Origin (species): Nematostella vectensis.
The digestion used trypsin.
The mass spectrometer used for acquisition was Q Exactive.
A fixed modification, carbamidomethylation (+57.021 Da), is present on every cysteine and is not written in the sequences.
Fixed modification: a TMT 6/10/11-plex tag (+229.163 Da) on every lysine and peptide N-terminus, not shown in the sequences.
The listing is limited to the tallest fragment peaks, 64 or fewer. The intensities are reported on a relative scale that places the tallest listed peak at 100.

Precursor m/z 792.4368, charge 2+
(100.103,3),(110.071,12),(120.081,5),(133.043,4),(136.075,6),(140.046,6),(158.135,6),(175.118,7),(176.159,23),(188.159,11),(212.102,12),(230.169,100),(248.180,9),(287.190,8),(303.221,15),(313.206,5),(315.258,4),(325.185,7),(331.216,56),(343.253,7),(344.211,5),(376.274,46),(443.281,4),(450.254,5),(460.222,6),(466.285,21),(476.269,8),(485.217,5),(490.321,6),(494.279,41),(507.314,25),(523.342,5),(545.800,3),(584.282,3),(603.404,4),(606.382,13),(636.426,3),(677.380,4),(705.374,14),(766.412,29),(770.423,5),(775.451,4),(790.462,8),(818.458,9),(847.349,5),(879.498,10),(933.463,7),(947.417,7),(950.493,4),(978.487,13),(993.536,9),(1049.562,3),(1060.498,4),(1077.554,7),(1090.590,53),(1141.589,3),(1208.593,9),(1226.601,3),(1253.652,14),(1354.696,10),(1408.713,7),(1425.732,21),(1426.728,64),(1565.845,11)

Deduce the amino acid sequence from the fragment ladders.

At charge 2+, a precursor m/z of 792.4368 gives a neutral mass of 1582.859 Da.

y series, read from the C-terminus, beginning at water plus a proton (19.018):
y1 376.274: +357.256 = K(+229.16)
y2 507.314: +131.040 = M
y3 606.382: +99.068 = V
y4 766.412: +160.030 = C(+57.02)
y5 879.498: +113.086 = L/I
y6 993.536: +114.038 = N
y7 1090.590: +97.054 = P
y8 1253.652: +163.062 = Y
Step from the final y ion to the whole peptide (MH+): 330.21 = T with the terminal +229.16

Reading the b ions from the N-terminus, with a proton (1.007) as the start:
b1 331.216: +330.209 = T with the terminal +229.16
b2 494.279: +163.063 = Y
b4 705.374: +211.095 = a gap that fits N + P (order open)
b5 818.458: +113.084 = L/I
b6 978.487: +160.029 = C(+57.02)
b7 1077.554: +99.067 = V
b8 1208.593: +131.039 = M
Subtracting water and the last b ion from MH+: 357.26 = K(+229.16)

Matched peptide: TYPNICVMK. Calculated mass: 1582.862 Da. These steps cannot tell L from I.

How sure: 99%
Identified fragments: imm. C(cam) 133.043; imm. Y 136.075; internal PN 212.102; whole tag 230.169; a1 303.221; internal PNI 325.185; b1 331.216; y1 376.274; a2 466.285; b2-H2O 476.269; internal PNIC 485.217; b2 494.279; y2 507.314; y7++ 545.800; internal PNICV 584.282; y3 606.382; a4 677.380; b4 705.374; y4 766.412; a5 790.462; b5 818.458; y5 879.498; a6 950.493; b6 978.487; y6 993.536; a7 1049.562; b7 1077.554; y7 1090.590; b8 1208.593; y8 1253.652